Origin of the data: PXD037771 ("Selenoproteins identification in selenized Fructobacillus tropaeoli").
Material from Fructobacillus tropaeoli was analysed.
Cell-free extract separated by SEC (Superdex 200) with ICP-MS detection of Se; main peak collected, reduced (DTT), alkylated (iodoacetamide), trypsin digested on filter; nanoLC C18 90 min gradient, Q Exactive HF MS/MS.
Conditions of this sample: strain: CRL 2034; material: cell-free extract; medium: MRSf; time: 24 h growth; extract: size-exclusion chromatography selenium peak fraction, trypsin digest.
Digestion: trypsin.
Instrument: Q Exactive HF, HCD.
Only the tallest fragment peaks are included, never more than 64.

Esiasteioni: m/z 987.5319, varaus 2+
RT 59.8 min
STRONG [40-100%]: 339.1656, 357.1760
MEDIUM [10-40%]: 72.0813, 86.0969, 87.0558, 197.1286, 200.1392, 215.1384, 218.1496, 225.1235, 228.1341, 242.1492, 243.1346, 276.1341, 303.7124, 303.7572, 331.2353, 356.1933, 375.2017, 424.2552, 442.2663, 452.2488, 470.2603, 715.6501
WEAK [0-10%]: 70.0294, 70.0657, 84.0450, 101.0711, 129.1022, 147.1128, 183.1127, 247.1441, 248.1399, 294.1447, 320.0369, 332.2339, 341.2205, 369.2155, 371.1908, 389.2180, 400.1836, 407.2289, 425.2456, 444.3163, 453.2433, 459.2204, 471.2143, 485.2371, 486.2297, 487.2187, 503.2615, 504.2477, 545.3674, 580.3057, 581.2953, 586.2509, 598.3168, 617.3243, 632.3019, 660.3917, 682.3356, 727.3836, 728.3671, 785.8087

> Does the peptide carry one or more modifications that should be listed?
None.

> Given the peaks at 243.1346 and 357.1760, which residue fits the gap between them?
The step is 114.0414; asparagine (N) has residue mass 114.0429 and matches it.

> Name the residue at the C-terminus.
Lysine (K).

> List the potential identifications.
ELNIQFVPSSQADTILAK
Estimated probability: 99%
Runners-up: -

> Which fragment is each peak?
[(70.07, "immonium P"), (72.08, "immonium V"), (84.05, "immonium E-H2O"), (86.10, "immonium L/I"), (87.06, "immonium N"), (101.07, "immonium Q"), (129.10, "y1-H2O"), (147.11, "y1"), (197.13, "int(VP)"), (200.14, "y2-H2O"), (215.14, "a2"), (218.15, "y2"), (225.12, "b2-H2O"), (228.13, "int(LN)"), (242.15, "int(IQ)"), (243.13, "b2"), (247.14, "int(FV)"), (248.14, "int(QF-CO)"), (276.13, "int(QF)"), (331.24, "y3"), (339.17, "b3-H2O"), (341.22, "int(LNI)"), (356.19, "int(NIQ)"), (357.18, "b3"), (371.19, "int(VPSS)"), (375.20, "int(QFV)"), (389.22, "int(IQF)"), (400.18, "int(PSSQ)"), (442.27, "a4"), (444.32, "y4"), (452.25, "b4-H2O"), (470.26, "b4"), (503.26, "int(NIQF)"), (545.37, "y5"), (580.31, "b5-H2O"), (581.30, "b5-NH3"), (598.32, "b5"), (660.39, "y6"), (727.38, "b6-H2O"), (728.37, "b6-NH3")]

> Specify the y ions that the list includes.
y1, y2, y3, y4, y5 and y6.

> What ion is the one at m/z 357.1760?
At m/z 357.1760: b3, corresponding to the first 3 residues (ELN), charge 1+.

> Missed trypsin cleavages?
The peptide contains none.

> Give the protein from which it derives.
Periplasmic component (PhnD) (R53137_KAKDMLNK_00803, A0ABM9MUD6), residues 49 to 66.